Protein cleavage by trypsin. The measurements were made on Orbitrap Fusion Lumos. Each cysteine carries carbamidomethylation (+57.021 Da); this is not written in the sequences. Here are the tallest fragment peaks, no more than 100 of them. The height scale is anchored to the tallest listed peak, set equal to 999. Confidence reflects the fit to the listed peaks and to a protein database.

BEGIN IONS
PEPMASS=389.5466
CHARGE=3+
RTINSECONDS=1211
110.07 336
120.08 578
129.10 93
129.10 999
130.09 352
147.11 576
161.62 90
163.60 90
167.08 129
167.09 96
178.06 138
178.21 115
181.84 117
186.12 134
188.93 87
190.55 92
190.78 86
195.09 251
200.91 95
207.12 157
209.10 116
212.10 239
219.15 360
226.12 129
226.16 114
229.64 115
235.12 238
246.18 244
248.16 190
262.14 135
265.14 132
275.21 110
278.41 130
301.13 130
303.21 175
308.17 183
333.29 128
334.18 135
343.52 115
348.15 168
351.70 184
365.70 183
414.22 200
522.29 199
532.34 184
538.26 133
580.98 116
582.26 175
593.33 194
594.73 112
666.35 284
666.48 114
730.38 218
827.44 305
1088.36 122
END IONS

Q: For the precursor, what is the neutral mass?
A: With 1.00728 as the proton mass, (m/z − 1.00728) × 3 = 1165.618 Da.

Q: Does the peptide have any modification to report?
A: No modification to report.

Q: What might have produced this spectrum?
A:
1. KPNPHAFEVK, probability 99%

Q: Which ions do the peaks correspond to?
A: [(129.10, "y(1)-H2O"), (120.08, "immonium F"), (147.11, "y(1)"), (130.09, "y(1)-NH3"), (110.07, "immonium H"), (827.44, "y(7)"), (246.18, "y(2)"), (730.38, "y(6)"), (414.22, "y(7)^2+"), (522.29, "y(4)"), (593.33, "y(5)"), (365.70, "y(6)^2+"), (582.26, "int(PHAFE)"), (348.15, "int(AFE)"), (226.16, "b(2)")]

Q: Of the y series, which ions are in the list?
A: y1, y2, y4, y5, y6 and y7.

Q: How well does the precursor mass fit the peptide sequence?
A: The theoretical value, m/z 389.5487, yields a relative error of -5.5 ppm.

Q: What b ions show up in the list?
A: b2.

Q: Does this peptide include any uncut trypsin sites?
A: No missed sites.